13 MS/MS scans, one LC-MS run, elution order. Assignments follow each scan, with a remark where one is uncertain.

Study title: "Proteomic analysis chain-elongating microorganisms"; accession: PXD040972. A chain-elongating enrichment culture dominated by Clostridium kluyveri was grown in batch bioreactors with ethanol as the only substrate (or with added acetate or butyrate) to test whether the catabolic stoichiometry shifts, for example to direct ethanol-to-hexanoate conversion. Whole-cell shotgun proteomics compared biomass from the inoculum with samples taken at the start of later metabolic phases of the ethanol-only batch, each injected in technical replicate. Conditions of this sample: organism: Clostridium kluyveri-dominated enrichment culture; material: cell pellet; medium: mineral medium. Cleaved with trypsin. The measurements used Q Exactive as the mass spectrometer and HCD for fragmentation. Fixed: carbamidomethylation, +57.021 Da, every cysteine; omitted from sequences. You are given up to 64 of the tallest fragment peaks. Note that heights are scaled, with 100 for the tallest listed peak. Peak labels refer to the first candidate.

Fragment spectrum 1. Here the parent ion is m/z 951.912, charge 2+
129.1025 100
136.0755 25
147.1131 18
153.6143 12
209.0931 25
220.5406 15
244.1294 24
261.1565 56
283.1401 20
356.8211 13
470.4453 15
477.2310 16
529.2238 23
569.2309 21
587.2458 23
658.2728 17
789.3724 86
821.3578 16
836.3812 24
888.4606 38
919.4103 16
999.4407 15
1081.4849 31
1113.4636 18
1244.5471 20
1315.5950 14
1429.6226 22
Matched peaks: 147.1131 -> y1 | 261.1565 -> y2 | 477.2310 -> y4 | 789.3724 -> y7 | 1081.4849 -> y9 | 1244.5471 -> y10 | 1315.5950 -> y11 | 1429.6226 -> y12 | 587.2458 -> b6 | 658.2728 -> b7 | 821.3578 -> b8 | 1113.4636 -> b10 | 129.1025 -> y1-H2O | 244.1294 -> y2-NH3 | 569.2309 -> b6-H2O | 529.2238 -> internal-PTNTD | 136.0755 -> immonium Y
Top candidate: DGN(deam)GKNAYYEPTNTDNK picked at isotope +1 (fairly high, 90%)
Chemical formula: C79H116N22O33

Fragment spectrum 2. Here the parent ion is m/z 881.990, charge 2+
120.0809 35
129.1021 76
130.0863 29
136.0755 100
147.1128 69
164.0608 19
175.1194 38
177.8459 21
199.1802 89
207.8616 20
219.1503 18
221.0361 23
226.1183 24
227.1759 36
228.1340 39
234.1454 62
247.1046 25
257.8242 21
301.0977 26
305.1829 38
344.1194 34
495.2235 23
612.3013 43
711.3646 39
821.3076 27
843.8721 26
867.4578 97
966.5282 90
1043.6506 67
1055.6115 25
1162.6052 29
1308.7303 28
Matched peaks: 147.1128 -> y1 | 234.1454 -> y2 | 305.1829 -> y3 | 612.3013 -> y6 | 711.3646 -> y7 | 867.4578 -> y9 | 966.5282 -> y10 | 1308.7303 -> y13 | 227.1759 -> b2 | 129.1021 -> y1-H2O | 130.0863 -> y1-NH3 | 199.1802 -> a2 | 228.1340 -> internal-IN | 344.1194 -> internal-NNN(deam) | 136.0755 -> immonium Y
Top candidate: LINNN(deam)KVVGVVGSYASK (medium, 65%); LINN(deam)NKVVGVVGSYASK (very low, 15%); LIN(deam)NNKVVGVVGSYASK (very low, 10%)

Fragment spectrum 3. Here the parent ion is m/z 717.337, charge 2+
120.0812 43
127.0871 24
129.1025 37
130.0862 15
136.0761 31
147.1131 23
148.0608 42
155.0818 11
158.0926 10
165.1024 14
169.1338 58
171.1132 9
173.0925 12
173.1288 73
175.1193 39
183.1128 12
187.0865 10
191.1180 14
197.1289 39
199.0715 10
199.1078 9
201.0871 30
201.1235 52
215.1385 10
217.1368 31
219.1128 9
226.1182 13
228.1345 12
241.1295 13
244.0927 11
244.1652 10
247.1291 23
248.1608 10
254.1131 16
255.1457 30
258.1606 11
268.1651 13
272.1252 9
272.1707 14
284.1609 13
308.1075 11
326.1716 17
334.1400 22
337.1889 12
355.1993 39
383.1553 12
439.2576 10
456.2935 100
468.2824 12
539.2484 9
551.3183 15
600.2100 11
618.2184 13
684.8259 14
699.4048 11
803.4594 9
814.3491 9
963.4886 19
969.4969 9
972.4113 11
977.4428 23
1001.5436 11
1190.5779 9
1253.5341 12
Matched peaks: 148.0608 -> y1 | 247.1291 -> y2 | 201.0871 -> b2 | 272.1252 -> b3 | 618.2184 -> b6 | 814.3491 -> b8 | 972.4113 -> b10 | 254.1131 -> b3-H2O | 383.1553 -> b4-H2O | 600.2100 -> b6-H2O | 173.0925 -> a2
Top candidate: EAAEGCPVSAITVE picked at isotope +1 (fairly high, 90%)
Chemical formula: C59H97N15O24S

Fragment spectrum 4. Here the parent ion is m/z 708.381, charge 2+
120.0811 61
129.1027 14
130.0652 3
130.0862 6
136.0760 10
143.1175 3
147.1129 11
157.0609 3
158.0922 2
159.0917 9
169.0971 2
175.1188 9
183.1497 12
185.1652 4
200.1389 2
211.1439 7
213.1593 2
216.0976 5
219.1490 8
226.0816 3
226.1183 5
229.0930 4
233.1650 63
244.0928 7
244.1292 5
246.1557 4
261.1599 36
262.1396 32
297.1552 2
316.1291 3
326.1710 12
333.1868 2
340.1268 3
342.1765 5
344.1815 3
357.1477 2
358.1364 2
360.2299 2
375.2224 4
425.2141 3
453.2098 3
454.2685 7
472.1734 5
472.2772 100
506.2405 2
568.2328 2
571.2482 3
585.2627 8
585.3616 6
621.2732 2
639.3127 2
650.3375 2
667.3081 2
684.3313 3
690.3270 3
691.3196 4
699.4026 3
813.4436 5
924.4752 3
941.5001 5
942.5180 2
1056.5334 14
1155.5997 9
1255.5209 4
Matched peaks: 147.1129 -> y1 | 262.1396 -> y2 | 375.2224 -> y3 | 472.2772 -> y4 | 585.3616 -> y5 | 699.4026 -> y6 | 813.4436 -> y7 | 941.5001 -> y8 | 1056.5334 -> y9 | 1155.5997 -> y10 | 261.1599 -> b2 | 360.2299 -> b3 | 129.1027 -> y1-H2O | 130.0862 -> y1-NH3 | 244.1292 -> y2-H2O | 454.2685 -> y4-H2O | 924.4752 -> y8-NH3 | 233.1650 -> a2 | 183.1497 -> internal-IP-CO | 211.1439 -> internal-IP | 216.0976 -> internal-DQ-CO | 229.0930 -> internal-NN | 244.0928 -> internal-DQ | 326.1710 -> internal-PID | 342.1765 -> internal-NNI | 358.1364 -> internal-DQN | 120.0811 -> immonium F
Top candidate: LFVDQNNIPIDK (medium, 75%)

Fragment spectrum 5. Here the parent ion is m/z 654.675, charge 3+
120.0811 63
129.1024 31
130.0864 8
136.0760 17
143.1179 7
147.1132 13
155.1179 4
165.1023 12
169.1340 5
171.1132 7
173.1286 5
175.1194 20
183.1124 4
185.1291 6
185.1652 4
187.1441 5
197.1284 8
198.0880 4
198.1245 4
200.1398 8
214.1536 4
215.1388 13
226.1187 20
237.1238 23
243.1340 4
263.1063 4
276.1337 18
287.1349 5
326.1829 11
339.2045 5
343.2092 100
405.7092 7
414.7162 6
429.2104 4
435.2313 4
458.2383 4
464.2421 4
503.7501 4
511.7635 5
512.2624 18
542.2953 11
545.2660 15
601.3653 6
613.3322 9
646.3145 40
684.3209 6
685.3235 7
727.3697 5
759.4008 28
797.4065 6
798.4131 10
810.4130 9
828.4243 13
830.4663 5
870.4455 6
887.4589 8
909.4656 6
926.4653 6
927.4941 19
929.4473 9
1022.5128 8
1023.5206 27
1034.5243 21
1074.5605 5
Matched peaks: 175.1194 -> y1 | 343.2092 -> y3 | 458.2383 -> y4 | 545.2660 -> y5 | 646.3145 -> y6 | 759.4008 -> y7 | 887.4589 -> y8 | 1034.5243 -> y9 | 429.2104 -> b4 | 542.2953 -> b5 | 613.3322 -> b6 | 727.3697 -> b7 | 828.4243 -> b8 | 414.7162 -> b8^2 | 927.4941 -> b9 | 1074.5605 -> b10 | 326.1829 -> y3-NH3 | 435.2313 -> y8-H2O^2 | 226.1187 -> b2-H2O | 810.4130 -> b8-H2O | 405.7092 -> b8-H2O^2 | 185.1291 -> internal-IA | 187.1441 -> internal-IT-CO | 197.1284 -> internal-IT-H2O | 215.1388 -> internal-IT | 276.1337 -> internal-FQ | 287.1349 -> internal-ANT | 120.0811 -> immonium F
Top candidate: KN(deam)GQIANTVFQITSDPAR picked at isotope +1 (medium, 75%); KNGQ(deam)IANTVFQITSDPAR picked at isotope +1 (very low, 10%)

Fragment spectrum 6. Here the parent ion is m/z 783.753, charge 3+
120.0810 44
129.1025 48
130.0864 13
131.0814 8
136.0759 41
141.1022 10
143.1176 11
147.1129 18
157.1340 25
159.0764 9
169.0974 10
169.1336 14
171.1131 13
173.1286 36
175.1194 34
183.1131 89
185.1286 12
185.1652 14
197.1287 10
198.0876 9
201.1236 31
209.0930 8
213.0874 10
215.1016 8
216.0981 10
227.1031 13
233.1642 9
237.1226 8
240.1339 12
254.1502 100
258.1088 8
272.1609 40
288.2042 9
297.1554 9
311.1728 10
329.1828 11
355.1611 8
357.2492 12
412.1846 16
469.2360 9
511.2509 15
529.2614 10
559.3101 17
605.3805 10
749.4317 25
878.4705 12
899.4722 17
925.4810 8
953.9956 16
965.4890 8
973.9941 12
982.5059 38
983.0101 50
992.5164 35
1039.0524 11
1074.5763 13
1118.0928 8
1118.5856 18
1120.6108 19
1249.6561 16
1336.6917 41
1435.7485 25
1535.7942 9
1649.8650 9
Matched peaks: 175.1194 -> y1 | 288.2042 -> y2 | 605.3805 -> y5 | 749.4317 -> y7 | 878.4705 -> y8 | 992.5164 -> y9 | 1120.6108 -> y10 | 1249.6561 -> y11 | 1336.6917 -> y12 | 1435.7485 -> y13 | 1649.8650 -> y15 | 925.4810 -> y17^2 | 953.9956 -> y18^2 | 982.5059 -> y19^2 | 1039.0524 -> y20^2 | 1074.5763 -> y21^2 | 1118.0928 -> y22^2 | 201.1236 -> b2 | 272.1609 -> b3 | 973.9941 -> y19-NH3^2 | 183.1131 -> b2-H2O | 254.1502 -> b3-H2O | 173.1286 -> a2 | 131.0814 -> internal-SA-CO | 143.1176 -> internal-LG-CO | 157.1340 -> internal-AL-CO | 159.0764 -> internal-SA | 171.1131 -> internal-LG | 185.1286 -> internal-AL | 198.0876 -> internal-GGT-H2O | 215.1016 -> internal-VD | 216.0981 -> internal-GGT | 329.1828 -> internal-SALG | 120.0810 -> immonium F | 983.0101 -> y19^2 iso1 | 1118.5856 -> y22^2 iso1
Top candidate: ISALGGTVDVVSEKNEGSAFVIR picked at isotope +1 (high, 99%)
Chemical formula: C102H170N28O35

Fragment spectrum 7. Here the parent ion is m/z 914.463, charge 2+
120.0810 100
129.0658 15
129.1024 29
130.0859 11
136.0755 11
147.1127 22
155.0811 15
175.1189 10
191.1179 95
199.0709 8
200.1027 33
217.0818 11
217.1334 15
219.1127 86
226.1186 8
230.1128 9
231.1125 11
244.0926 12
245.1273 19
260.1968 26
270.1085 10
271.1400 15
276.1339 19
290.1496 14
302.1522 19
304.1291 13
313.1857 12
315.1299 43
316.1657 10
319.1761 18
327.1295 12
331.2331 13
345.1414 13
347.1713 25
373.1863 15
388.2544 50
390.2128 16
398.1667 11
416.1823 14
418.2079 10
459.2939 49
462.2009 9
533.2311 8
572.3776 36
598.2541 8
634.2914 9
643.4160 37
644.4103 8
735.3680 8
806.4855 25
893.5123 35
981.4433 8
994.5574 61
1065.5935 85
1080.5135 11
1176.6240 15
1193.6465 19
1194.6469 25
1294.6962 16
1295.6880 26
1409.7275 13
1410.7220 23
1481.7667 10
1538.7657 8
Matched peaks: 147.1127 -> y1 | 260.1968 -> y2 | 331.2331 -> y3 | 388.2544 -> y4 | 459.2939 -> y5 | 572.3776 -> y6 | 643.4160 -> y7 | 806.4855 -> y8 | 893.5123 -> y9 | 994.5574 -> y10 | 1065.5935 -> y11 | 1193.6465 -> y12 | 1294.6962 -> y13 | 1409.7275 -> y14 | 219.1127 -> b2 | 290.1496 -> b3 | 347.1713 -> b4 | 418.2079 -> b5 | 533.2311 -> b6 | 634.2914 -> b7 | 129.1024 -> y1-H2O | 130.0859 -> y1-NH3 | 1176.6240 -> y12-NH3 | 191.1179 -> a2 | 319.1761 -> a4 | 390.2128 -> a5 | 129.0658 -> internal-AG | 199.0709 -> internal-DT-H2O | 200.1027 -> internal-QA | 217.0818 -> internal-DT | 230.1128 -> internal-TQ | 244.0926 -> internal-GAD | 276.1339 -> internal-FAG | 313.1857 -> internal-ALAG | 315.1299 -> internal-AGAD | 327.1295 -> internal-DTQ-H2O | 345.1414 -> internal-DTQ | 120.0810 -> immonium F | 136.0755 -> immonium Y | 1194.6469 -> y12 iso1 | 1410.7220 -> y14 iso1
Top candidate: AFAGADTQATSYALAGALK picked at isotope +1 (low, 60%); AFAGADTQ(deam)ATSYALAGALK (very low, 30%)

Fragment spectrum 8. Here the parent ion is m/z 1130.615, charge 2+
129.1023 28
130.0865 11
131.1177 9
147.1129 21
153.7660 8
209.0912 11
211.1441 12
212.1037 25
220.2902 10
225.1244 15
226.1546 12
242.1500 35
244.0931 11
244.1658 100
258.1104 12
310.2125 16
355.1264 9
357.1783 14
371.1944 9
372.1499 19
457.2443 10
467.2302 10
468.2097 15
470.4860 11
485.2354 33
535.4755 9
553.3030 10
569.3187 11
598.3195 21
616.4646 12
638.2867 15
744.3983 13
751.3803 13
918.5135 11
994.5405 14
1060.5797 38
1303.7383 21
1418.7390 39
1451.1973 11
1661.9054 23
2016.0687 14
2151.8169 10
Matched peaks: 147.1129 -> y1 | 244.1658 -> y2 | 994.5405 -> y10 | 1303.7383 -> y13 | 1661.9054 -> y16 | 242.1500 -> b2 | 371.1944 -> b3 | 485.2354 -> b4 | 598.3195 -> b5 | 2016.0687 -> b19 | 129.1023 -> y1-H2O | 130.0865 -> y1-NH3 | 226.1546 -> y2-H2O | 225.1244 -> b2-NH3 | 467.2302 -> b4-H2O | 468.2097 -> b4-NH3 | 457.2443 -> a4 | 211.1441 -> internal-LP | 212.1037 -> internal-PN | 244.0931 -> internal-EN | 258.1104 -> internal-QE | 310.2125 -> internal-PIV | 357.1783 -> internal-ENL | 372.1499 -> internal-QEN
Top candidate: IQENLPNFPIVLHGASAVDPK picked at isotope +1 (fairly high, 90%)
Chemical formula: C103H163N27O30

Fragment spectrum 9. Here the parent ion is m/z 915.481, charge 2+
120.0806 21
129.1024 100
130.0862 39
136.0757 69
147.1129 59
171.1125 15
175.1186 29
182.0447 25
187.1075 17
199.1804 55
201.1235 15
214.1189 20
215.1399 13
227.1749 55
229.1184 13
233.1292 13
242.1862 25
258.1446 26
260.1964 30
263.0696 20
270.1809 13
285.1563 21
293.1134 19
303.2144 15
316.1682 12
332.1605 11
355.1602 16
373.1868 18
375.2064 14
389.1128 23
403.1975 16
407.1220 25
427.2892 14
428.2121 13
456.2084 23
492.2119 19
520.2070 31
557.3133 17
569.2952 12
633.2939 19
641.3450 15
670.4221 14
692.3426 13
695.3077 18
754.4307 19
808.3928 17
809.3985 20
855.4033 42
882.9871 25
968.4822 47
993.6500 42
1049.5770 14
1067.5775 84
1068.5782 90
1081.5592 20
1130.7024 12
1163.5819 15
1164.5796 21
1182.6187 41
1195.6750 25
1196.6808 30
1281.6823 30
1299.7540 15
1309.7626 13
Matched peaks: 147.1129 -> y1 | 260.1964 -> y2 | 1067.5775 -> y9 | 1195.6750 -> y10 | 263.0696 -> b2 | 407.1220 -> b4 | 520.2070 -> b5 | 633.2939 -> b6 | 1163.5819 -> b11 | 129.1024 -> y1-H2O | 130.0862 -> y1-NH3 | 242.1862 -> y2-H2O | 1049.5770 -> y9-H2O | 389.1128 -> b4-H2O | 456.2084 -> b5-CH4SO | 569.2952 -> b6-CH4SO | 492.2119 -> a5 | 258.1446 -> internal-SGL | 332.1605 -> internal-PYA | 403.1975 -> internal-PYAA | 695.3077 -> internal-PYAAYE | 136.0757 -> immonium Y | 1068.5782 -> y9 iso1 | 1164.5796 -> b11 iso1 | 1196.6808 -> y10 iso1
Top candidate: DM(ox)SGLLKPYAAYELIK picked at isotope +2 (high, 99%)
Chemical formula: C84H134N18O25S

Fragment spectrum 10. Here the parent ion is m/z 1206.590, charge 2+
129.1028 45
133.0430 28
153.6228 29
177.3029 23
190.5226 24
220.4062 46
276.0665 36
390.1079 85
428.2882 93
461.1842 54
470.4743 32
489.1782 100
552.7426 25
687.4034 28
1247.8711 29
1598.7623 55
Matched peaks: 428.2882 -> y4 | 687.4034 -> y7 | 1598.7623 -> y16 | 276.0665 -> b2 | 390.1079 -> b3 | 489.1782 -> b4 | 129.1028 -> y1-H2O | 133.0430 -> a1 | 461.1842 -> a4
Top candidate: CDNVILVN(deam)GYGYADAVSATPLAK (fairly high, 90%)
Chemical formula: C106H166N26O36S

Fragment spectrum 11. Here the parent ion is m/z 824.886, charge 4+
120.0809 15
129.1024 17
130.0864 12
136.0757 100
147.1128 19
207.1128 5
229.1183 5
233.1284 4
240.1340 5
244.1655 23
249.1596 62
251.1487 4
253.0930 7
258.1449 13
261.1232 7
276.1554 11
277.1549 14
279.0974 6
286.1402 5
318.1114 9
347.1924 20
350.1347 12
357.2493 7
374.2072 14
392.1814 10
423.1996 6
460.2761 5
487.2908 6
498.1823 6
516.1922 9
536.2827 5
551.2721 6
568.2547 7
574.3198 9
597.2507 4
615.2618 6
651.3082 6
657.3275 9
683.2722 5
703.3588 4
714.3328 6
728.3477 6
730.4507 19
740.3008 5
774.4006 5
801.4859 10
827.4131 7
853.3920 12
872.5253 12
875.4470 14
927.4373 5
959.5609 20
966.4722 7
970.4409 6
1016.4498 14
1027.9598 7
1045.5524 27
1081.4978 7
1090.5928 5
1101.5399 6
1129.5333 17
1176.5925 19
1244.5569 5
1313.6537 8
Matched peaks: 147.1128 -> y1 | 276.1554 -> y2 | 347.1924 -> y3 | 460.2761 -> y4 | 574.3198 -> y5 | 703.3588 -> y6 | 774.4006 -> y7 | 875.4470 -> y8 | 1045.5524 -> y10 | 1176.5925 -> y11 | 1313.6537 -> y12 | 657.3275 -> y12^2 | 853.3920 -> y15^2 | 970.4409 -> y17^2 | 1027.9598 -> y18^2 | 277.1549 -> b2 | 392.1814 -> b3 | 1016.4498 -> b9 | 1129.5333 -> b10 | 129.1024 -> y1-H2O | 130.0864 -> y1-NH3 | 258.1449 -> y2-H2O | 249.1596 -> a2 | 1101.5399 -> a10 | 229.1183 -> internal-ID | 251.1487 -> internal-LH | 253.0930 -> internal-HD | 279.0974 -> internal-YD | 286.1402 -> internal-DGL | 318.1114 -> internal-DAM | 350.1347 -> internal-YDA | 423.1996 -> internal-LHDG | 120.0809 -> immonium F | 136.0757 -> immonium Y
Top candidate: IYDAMLHDGLIDSFN(deam)NYHMGITAENIAEK (low, 50%); IYDAMLHDGLIDSFNN(deam)YHMGITAENIAEK (low, 45%)

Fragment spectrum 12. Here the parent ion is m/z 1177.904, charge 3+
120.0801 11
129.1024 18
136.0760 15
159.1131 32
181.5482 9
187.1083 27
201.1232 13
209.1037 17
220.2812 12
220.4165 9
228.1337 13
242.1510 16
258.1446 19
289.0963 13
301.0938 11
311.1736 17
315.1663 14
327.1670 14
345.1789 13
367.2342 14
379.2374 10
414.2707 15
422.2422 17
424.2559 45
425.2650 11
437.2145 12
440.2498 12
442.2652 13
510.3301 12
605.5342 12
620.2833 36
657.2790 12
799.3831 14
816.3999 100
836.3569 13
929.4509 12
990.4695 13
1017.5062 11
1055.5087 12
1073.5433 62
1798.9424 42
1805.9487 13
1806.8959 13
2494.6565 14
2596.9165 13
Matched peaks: 620.2833 -> y5 | 816.3999 -> y7 | 1073.5433 -> y10 | 187.1083 -> b2 | 258.1446 -> b3 | 345.1789 -> b4 | 129.1024 -> y1-H2O | 315.1663 -> y3-NH3 | 799.3831 -> y7-NH3 | 327.1670 -> b4-H2O | 440.2498 -> b5-H2O | 159.1131 -> a2 | 201.1232 -> internal-SL | 228.1337 -> internal-LN | 289.0963 -> internal-CQ | 657.2790 -> internal-PDDTID
Top candidate: SVASLNPDDTIDKAAQVMMENNIGSLPVCQQGK picked at isotope +1 (low, 40%); SVASLN(deam)PDDTIDKAAQVMMENNIGSLPVCQQGK (very low, 15%)

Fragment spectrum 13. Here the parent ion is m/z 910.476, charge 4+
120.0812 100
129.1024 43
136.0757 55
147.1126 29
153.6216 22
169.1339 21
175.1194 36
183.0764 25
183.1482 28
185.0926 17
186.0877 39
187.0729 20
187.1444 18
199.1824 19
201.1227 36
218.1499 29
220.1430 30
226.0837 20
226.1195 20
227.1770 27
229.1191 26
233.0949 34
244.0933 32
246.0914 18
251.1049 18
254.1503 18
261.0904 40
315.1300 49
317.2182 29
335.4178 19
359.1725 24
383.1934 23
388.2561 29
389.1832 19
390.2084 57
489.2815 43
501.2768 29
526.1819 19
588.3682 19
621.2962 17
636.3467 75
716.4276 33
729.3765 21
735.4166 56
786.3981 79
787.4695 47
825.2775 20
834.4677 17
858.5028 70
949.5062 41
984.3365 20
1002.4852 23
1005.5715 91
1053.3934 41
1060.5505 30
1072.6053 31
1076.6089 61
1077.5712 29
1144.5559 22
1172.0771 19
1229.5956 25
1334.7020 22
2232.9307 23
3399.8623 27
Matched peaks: 175.1194 -> y1 | 390.2084 -> y3 | 489.2815 -> y4 | 636.3467 -> y5 | 735.4166 -> y6 | 834.4677 -> y7 | 949.5062 -> y8 | 1077.5712 -> y9 | 1334.7020 -> y12 | 261.0904 -> b2 | 1060.5505 -> y9-NH3 | 233.0949 -> a2 | 120.0812 -> immonium F | 136.0757 -> immonium Y
Top candidate: EMLP(ox)VYNKPVVQYVVEEAQASGLQDVVFVTNR picked at isotope +1 (very low, 30%); EMLPVYNKP(ox)VVQYVVEEAQASGLQDVVFVTNR picked at isotope +1 (very low, 30%); EM(ox)LPVYNKPVVQYVVEEAQASGLQDVVFVTNR picked at isotope +1 (very low, 25%)